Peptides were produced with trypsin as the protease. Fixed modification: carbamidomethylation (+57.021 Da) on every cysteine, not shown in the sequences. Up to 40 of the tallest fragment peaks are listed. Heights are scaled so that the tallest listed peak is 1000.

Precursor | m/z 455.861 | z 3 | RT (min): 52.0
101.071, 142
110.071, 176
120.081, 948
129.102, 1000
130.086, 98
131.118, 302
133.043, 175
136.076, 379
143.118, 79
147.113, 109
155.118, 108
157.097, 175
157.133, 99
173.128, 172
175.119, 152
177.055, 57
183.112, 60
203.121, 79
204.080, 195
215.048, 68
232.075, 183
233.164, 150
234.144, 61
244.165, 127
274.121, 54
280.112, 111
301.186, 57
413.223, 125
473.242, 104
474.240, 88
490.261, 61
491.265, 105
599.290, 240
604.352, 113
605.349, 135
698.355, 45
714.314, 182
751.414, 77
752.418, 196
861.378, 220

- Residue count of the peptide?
  Its length is 11 residues.

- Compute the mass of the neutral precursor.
  1364.561 Da, i.e. (m/z − 1.00728) × 3.

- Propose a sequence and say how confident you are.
  LCACFDGEHTR (prob. 99%)

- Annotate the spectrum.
  y1 +R at 175.119, y3 +HT at 413.223, y5 +GE at 599.290, y6 +D at 714.314, y7 +F at 861.378, b2 +LC at 274.121, H immonium at 110.071, F immonium at 120.081, C(cam) immonium at 133.043

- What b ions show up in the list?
  b2.

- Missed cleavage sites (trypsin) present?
  Count: 0.

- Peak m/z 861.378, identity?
  The ion at m/z 861.378 is y7, corresponding to the last 7 residues (FDGEHTR), charge 1+.